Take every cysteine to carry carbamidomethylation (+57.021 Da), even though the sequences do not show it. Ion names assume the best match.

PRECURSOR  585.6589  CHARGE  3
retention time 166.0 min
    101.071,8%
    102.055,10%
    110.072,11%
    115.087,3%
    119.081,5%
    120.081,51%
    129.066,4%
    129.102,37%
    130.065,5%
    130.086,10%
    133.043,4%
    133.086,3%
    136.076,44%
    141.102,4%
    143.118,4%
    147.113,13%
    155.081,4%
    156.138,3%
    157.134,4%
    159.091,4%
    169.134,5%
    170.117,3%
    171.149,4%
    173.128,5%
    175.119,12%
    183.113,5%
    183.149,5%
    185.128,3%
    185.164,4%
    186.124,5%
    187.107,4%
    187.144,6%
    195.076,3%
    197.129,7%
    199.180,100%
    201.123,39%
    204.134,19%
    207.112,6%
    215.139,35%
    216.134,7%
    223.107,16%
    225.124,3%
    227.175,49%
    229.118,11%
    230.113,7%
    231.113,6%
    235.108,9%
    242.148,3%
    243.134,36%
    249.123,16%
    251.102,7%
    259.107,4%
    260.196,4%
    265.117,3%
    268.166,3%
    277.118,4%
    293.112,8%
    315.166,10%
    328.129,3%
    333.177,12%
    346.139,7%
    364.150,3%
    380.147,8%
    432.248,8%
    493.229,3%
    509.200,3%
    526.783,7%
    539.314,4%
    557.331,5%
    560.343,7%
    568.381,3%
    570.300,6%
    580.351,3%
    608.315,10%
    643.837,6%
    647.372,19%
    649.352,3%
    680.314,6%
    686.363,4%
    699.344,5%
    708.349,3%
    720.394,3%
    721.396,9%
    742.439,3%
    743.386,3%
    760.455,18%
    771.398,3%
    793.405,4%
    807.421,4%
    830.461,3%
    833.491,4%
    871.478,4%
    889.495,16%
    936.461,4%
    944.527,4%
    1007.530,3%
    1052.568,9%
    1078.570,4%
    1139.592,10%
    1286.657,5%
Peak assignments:
a2: 199.180
F immonium: 120.081
b2: 227.175
Y immonium: 136.076
internal-LS: 201.123
y1-18: 129.102
internal-IE: 243.134
internal-IE-28: 215.139
y6: 647.372
y2: 204.134
y7: 760.455
internal-SY-28: 223.107
internal-EF-28: 249.123
y8: 889.495
y1: 147.113
y3: 333.177
internal-VE: 229.118
y3-18: 315.166
E immonium: 102.055
y10: 1139.592
y1-17: 130.086
y9: 1052.568
internal-FS: 235.108
y4: 432.248
internal-SYE: 380.147
internal-YE: 293.112
y5: 560.343
internal-EFS-18: 346.139
y9^2: 526.783
internal-SY: 251.102
internal-SK: 216.134
y10^2: 570.300
y11^2: 643.837
internal-FS-28: 207.112
y11: 1286.657
y12-18^2: 699.344
y2-18: 186.124
internal-LS-18: 183.113
internal-LS-28: 173.128
internal-EF-18: 259.107
y2-17: 187.107
y8-18: 871.478
internal-EF: 277.118
y7-18: 742.439
internal-SYEL: 493.229
internal-YE-28: 265.117
y12^2: 708.349
internal-EFS: 364.150
internal-IE-18: 225.124
Best hit: LLIEFSYELSKVEGK
Est. probability: 0.99
Precursor mass error: +2.7 ppm
Intensity explained: 76%
Backbone bonds with an ion: 13 of 14
Taxon: Homo sapiens
Measured neutral mass: 1753.955 Da
Order not fixed by the main ion series: none

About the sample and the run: Species: Homo sapiens. Sample conditions: material: peripheral blood mononuclear cells; treatment: inflammatory stimulation plus dexamethasone; extract: nuclear proteins; method: Q Exactive LC-MS/MS. The proteins had been digested by trypsin. For these spectra the fragmentation method was HCD.